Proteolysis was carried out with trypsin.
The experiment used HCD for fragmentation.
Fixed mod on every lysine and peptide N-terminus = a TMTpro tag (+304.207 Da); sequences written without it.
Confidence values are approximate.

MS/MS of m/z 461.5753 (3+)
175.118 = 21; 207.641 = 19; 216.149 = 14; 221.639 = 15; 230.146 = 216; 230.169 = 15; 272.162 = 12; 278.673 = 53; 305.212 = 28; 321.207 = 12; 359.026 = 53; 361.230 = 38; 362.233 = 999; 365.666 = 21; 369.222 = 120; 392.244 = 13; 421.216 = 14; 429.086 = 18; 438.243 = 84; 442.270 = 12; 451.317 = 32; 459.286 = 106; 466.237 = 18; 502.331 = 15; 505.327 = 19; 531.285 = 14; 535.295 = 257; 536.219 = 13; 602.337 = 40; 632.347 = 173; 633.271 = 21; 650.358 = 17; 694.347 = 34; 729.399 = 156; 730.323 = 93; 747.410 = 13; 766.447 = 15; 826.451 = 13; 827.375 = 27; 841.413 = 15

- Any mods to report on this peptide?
  Yes, it has phosphorylation on S7.

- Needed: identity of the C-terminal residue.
  R (arginine).

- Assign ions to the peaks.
  175.118 = y1, 369.222 = y3, 536.219 = y4, 633.271 = y5, 730.323 = y6, 365.666 = y6++, 827.375 = y7, 362.233 = b1, 459.286 = b2, 438.243 = y4-H3PO4, 535.295 = y5-H3PO4, 632.347 = y6-H3PO4, 729.399 = y7-H3PO4, 826.451 = y8-H3PO4, 305.212 = intact tag

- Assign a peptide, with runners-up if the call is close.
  {"GPPPPPS[Phospho]PPR": "99%"}

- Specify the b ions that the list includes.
  b1 and b2.

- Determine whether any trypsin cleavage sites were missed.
  None were missed.

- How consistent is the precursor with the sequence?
  Calculation gives m/z 461.5766, hence an error of -2.8 ppm.